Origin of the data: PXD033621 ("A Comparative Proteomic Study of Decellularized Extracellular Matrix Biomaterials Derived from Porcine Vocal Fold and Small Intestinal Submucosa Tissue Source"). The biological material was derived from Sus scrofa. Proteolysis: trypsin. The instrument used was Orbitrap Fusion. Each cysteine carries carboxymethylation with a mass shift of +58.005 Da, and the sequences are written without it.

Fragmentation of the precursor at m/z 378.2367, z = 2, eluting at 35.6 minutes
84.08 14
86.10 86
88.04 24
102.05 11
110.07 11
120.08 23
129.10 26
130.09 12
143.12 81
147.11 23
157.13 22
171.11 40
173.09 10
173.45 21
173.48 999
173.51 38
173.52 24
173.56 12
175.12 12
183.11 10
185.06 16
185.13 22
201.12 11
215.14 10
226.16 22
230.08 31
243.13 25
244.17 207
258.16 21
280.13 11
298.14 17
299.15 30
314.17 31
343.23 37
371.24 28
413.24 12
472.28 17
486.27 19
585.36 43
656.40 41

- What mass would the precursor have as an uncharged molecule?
  It comes to 754.459 Da, via (m/z − 1.00728) × 2.

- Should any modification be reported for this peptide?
  No, nothing to report.

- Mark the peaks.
  147.11	y1 +K
244.17	y2 +P
343.23	y3 +V
472.28	y4 +E
585.36	y5 +I
656.40	y6 +A
171.11	b2 +VA
413.24	b4 +IE
129.10	y1-18
130.09	y1-17
226.16	y2-18
143.12	a2
314.17	int(AIE)
84.08	K-17 immonium
86.10	L/I immonium
102.05	E immonium

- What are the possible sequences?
  VAIEVPK (prob. 99%)